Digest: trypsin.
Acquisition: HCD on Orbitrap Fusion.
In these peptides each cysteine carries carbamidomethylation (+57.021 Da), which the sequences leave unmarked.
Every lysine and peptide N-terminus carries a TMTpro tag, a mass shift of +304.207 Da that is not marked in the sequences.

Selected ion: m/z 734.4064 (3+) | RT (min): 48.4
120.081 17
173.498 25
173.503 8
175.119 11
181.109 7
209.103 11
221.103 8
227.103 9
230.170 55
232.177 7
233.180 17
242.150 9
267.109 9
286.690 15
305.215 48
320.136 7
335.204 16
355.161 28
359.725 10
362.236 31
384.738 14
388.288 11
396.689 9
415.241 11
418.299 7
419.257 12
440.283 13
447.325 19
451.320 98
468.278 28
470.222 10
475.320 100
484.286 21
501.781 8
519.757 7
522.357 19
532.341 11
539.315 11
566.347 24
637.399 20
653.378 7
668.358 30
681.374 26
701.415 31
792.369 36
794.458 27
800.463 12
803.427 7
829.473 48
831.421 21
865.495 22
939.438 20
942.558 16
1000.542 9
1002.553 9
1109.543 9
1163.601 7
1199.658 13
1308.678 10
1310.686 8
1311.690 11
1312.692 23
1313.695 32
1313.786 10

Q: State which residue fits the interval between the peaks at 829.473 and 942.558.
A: Peak-to-peak difference 113.085; matches leucine or isoleucine (L/I), residue mass 113.084.

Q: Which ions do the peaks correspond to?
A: 451.320 is y1; 566.347 is y2; 681.374 is y3; 794.458 is y4; 865.495 is y5; 1002.553 is y6; 501.781 is y6++; 362.236 is b1; 475.320 is b2; 701.415 is b4; 829.473 is b5; 942.558 is b6; 1199.658 is b8; 447.325 is a2; 355.161 is internal PEQ; 305.215 is intact tag

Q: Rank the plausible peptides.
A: GLPEQLQEHAIDDK 99%

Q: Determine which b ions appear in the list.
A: b1, b2, b4, b5, b6 and b8.

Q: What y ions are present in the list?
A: y1, y2, y3, y4, y5 and y6.

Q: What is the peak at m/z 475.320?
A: The peak at m/z 475.320 comes from b2, that is, the first 2 residues (GL), charge 1+.

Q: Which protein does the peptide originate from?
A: Scaffold attachment factor B (Safb, A6KQX0), residues 173 to 186.